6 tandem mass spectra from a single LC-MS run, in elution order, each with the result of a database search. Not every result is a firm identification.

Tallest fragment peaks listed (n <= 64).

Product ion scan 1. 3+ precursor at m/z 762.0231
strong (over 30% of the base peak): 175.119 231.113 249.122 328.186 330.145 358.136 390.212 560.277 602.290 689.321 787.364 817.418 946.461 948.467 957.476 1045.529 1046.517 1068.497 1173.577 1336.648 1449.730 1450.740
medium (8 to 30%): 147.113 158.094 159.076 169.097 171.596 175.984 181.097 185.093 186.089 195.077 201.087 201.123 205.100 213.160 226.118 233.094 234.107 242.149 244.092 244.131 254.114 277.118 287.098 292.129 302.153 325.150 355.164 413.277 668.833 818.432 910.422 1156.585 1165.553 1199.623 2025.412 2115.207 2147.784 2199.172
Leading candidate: EFAGDNAELYQVEKEQQER with an M+1 precursor
Reliability: 0.99
What each peak is: 175.119 is y1 | 560.277 is y4 | 689.321 is y5 | 817.418 is y6 | 946.461 is y7 | 1045.529 is y8 | 1173.577 is y9 | 1336.648 is y10 | 668.833 is y10 2+ | 1449.730 is y11 | 277.118 is b2 | 158.094 is y1-NH3 | 1068.497 is y18-H2O 2+ | 330.145 is b3-H2O | 249.122 is a2 | 244.092 is internal AGD | 287.098 is internal GDN | 358.136 is internal AGDN | 1450.740 is y11 M+1

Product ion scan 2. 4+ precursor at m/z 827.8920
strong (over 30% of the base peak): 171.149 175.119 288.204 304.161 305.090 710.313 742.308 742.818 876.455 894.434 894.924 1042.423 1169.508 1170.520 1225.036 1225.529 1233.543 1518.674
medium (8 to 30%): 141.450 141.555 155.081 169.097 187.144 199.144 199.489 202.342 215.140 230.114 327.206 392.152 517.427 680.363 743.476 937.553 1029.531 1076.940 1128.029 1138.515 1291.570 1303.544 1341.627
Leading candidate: VVQATGATIQSTC[+57.0215]SDIRPEHLGTC[+57.0215]GSFEER with an M+2 precursor
Reliability: 0.90
What each peak is: 175.119 is y1 | 304.161 is y2 | 1042.423 is y9 | 1518.674 is y13 | 894.434 is y15 2+ | 1169.508 is y20 2+ | 1233.543 is y21 2+ | 199.144 is b2 | 327.206 is b3 | 1225.036 is y21-NH3 2+ | 171.149 is a2 | 230.114 is internal ATG | 305.090 is internal C[+57.0215]GS | 1225.529 is y21-NH3 2+ M+1

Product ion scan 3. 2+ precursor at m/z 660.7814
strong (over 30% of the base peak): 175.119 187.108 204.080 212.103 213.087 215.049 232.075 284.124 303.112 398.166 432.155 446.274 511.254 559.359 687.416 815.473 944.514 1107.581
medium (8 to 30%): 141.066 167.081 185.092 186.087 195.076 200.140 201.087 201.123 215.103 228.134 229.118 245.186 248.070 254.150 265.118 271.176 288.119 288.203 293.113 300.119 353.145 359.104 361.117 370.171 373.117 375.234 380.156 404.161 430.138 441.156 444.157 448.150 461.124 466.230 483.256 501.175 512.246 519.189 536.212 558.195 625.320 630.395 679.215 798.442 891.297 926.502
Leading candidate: AC[+57.0215]AESC[+57.0215]PDANIL
Reliability: 0.99
What each peak is: 245.186 is y2 | 232.075 is b2 | 303.112 is b3 | 432.155 is b4 | 519.189 is b5 | 679.215 is b6 | 891.297 is b8 | 625.320 is y6-NH3 | 501.175 is b5-H2O | 204.080 is a2 | 404.161 is a4

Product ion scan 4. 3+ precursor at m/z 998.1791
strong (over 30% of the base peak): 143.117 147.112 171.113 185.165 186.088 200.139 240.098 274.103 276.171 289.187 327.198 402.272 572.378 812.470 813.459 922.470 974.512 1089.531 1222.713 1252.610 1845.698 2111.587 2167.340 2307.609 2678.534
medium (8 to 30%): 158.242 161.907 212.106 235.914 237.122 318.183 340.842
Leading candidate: VAFKPPATIGQEQVTATYDGESEGILAAK with an M+1 precursor
Reliability: 0.60
Runners-up: VAFKPPATIGQEQ[+0.9840]VTATYDGESEGILAAK (prob. 0.15); VAFKPPATIGQ[+0.9840]EQVTATYDGESEGILAAK (prob. 0.15)
Either deamidation, or the instrument picked a heavier isotope.
What each peak is for the first candidate: 147.112 is y1 | 289.187 is y3 | 402.272 is y4 | 572.378 is y6 | 974.512 is y10 | 1089.531 is y11 | 1252.610 is y12 | 171.113 is b2 | 318.183 is b3 | 812.470 is b8 | 200.139 is y2-H2O | 143.117 is a2 | 186.088 is internal GQ | 274.103 is internal GES | 276.171 is internal FK

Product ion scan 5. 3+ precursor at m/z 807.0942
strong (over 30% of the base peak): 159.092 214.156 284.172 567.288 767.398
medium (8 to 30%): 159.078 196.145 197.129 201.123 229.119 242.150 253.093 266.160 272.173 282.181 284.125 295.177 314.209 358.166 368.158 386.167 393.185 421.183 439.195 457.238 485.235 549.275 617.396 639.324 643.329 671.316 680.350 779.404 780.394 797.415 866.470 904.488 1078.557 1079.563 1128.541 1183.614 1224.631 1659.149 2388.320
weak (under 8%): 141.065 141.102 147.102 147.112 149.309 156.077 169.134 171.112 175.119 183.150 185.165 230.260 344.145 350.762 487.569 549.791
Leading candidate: QIAPSSNVWLVEDIVSLPADHK with an M+1 precursor
Reliability: 0.90
What each peak is: 147.112 is y1 | 284.172 is y2 | 567.288 is y5 | 767.398 is y7 | 866.470 is y8 | 242.150 is b2 | 797.415 is b8 | 266.160 is y2-H2O | 549.275 is y5-H2O | 295.177 is b3-H2O | 779.404 is b8-H2O | 780.394 is b8-NH3 | 1078.557 is b10-H2O | 214.156 is a2 | 201.123 is internal SL | 229.119 is internal VE | 253.093 is internal DH | 282.181 is internal IAP | 284.125 is internal PAD | 344.145 is internal VED | 386.167 is internal PSSN | 421.183 is internal PADH | 485.235 is internal PSSNV | 671.316 is internal PSSNVW | 159.092 is imm(W) | 1079.563 is b10-H2O M+1

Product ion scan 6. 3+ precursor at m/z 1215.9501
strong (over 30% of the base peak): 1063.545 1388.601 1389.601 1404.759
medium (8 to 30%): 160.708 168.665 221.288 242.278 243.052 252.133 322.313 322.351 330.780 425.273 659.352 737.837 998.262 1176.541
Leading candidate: AGELGAHIVSGAVIEPTAINELIPDWLSEENENR with an M+2 precursor
Reliability: 0.60
What each peak is: 1176.541 is y9 | 1388.601 is y11 | 1063.545 is b12 | 1404.759 is b15 | 1389.601 is y11 M+1

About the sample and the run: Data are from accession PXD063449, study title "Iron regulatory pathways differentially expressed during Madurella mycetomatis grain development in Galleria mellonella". Derived from Madurella mycetomatis. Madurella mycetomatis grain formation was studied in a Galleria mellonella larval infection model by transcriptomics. Experimental condition: strain: MM55; material: mycelia; treatment: iron limitation; time: 7 days; medium: iron-deplete yeast nitrogen base with glucose and glutamine, pH 6.5; extract: SDS lysate, FASP tryptic digest. Digestion: trypsin. How were the spectra acquired? On Q Exactive, using HCD.